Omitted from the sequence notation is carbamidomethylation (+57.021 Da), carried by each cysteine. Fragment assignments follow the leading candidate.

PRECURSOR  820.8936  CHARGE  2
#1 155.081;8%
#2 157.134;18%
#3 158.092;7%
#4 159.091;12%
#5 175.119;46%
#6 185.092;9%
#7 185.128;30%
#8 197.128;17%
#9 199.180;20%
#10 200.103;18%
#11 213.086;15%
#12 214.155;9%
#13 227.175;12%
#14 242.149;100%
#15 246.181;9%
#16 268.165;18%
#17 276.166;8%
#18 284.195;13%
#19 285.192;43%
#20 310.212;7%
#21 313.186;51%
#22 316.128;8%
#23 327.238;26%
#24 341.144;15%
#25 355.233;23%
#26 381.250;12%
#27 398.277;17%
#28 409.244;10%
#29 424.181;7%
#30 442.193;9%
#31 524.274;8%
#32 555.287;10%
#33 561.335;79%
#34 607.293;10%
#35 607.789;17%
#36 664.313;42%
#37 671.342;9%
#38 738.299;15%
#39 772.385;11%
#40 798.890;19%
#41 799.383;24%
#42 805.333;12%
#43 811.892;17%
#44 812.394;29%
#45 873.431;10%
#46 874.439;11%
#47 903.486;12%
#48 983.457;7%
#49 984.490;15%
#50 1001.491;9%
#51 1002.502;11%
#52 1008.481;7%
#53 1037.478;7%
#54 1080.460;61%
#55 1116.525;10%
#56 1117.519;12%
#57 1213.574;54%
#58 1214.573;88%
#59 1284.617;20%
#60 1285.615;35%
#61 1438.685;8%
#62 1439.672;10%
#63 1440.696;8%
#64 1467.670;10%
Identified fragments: -
Best match: no peptide assigned
Neutral mass: 1639.773 Da

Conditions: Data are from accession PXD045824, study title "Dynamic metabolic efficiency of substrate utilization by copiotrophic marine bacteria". Species listed for the study: Alteromonas macleodii and Ruegeria pomeroyi DSS-3. The sample: strain: DSS-3; material: cells; medium: acetate. The proteins had been digested by trypsin. The spectra were recorded on Orbitrap Fusion.